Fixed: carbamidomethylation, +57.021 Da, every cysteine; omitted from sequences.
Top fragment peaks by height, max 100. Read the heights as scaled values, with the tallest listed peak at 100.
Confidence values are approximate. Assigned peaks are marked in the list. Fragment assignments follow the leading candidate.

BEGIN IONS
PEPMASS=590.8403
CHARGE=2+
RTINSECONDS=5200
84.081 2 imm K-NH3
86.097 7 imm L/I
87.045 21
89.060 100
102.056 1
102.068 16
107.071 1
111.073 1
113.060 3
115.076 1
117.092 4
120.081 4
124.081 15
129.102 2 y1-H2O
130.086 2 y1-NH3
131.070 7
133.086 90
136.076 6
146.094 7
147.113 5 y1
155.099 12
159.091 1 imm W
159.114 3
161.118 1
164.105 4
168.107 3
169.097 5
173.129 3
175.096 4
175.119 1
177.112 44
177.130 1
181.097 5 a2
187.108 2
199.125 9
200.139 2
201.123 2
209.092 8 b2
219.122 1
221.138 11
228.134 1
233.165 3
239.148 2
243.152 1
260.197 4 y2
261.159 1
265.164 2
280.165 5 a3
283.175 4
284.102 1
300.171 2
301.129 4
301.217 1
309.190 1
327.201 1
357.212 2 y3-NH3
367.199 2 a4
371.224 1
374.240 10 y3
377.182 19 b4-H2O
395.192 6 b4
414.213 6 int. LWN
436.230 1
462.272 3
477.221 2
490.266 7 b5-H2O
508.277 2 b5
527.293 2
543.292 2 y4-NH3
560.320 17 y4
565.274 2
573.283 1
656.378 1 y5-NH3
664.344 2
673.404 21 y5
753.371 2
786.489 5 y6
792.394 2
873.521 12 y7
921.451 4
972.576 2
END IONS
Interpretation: [Gln->pyro-Glu]-QPVSLLWNLK (firm)
Elemental formula: C57H89N13O14
Precursor mass error: +0.7 ppm
Cleavages seen: 8 of 9
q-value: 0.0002
Source protein: TonB-dependent receptor domain protein (PBR_1380, D8DSX8)

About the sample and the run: Taxonomy: Segatella baroniae B14. Experimental condition: strain: B14; material: cells; medium: M2-B. Protease for the digest: trypsin. For these measurements the instrument was Q Exactive HF and fragmentation was done by HCD.